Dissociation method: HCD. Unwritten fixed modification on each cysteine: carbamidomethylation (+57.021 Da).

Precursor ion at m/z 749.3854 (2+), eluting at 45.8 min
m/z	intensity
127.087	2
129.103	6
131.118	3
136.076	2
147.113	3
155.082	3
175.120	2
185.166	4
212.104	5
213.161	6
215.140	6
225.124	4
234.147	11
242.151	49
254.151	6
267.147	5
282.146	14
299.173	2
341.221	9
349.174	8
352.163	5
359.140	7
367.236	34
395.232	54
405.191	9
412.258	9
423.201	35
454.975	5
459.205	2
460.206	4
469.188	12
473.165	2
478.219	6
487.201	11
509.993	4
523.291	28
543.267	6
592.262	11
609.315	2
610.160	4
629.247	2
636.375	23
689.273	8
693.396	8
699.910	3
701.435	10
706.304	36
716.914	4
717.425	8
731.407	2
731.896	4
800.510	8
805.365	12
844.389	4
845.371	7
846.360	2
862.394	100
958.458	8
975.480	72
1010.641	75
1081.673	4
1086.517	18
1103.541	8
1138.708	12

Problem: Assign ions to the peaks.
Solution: 147.113 y1 +K | 234.147 y2 +S | 349.174 y3 +D | 478.219 y4 +E | 592.262 y5 +N | 706.304 y6 +N | 805.365 y7 +V | 862.394 y8 +G | 975.480 y9 +L | 1103.541 y10 +Q | 282.146 b3 +[Gln->pyro-Glu]-QAV | 395.232 b4 +L | 523.291 b5 +Q | 636.375 b6 +L | 693.396 b7 +G | 129.103 y1-H2O | 460.206 y4-H2O | 689.273 y6-NH3 | 844.389 y8-H2O | 845.371 y8-NH3 | 958.458 y9-NH3 | 1086.517 y10-NH3 | 543.267 y10-H2O 2+ | 155.082 a2 | 254.151 a3 | 367.236 a4 | 185.166 internal-VL-CO | 213.161 internal-VL | 242.151 internal-LQ | 299.173 internal-QLG | 341.221 internal-VLQ | 412.258 internal-AVLQ | 473.165 internal-NNED

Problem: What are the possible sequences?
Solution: [Gln->pyro-Glu]-QAVLQLGVNNEDSK
Probability: 99%

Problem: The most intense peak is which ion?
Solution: At m/z 862.394 the ion is y8, which denotes the last 8 residues (GVNNEDSK), charge 1+.

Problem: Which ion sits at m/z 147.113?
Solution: m/z 147.113 is due to y1, that is, the last residue (K), charge 1+.

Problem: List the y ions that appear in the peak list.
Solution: y1, y2, y3, y4, y5, y6, y7, y8, y9 and y10.

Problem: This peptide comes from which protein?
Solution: COMM domain-containing protein 10 (COMMD10, Q9Y6G5), residues 157 to 170.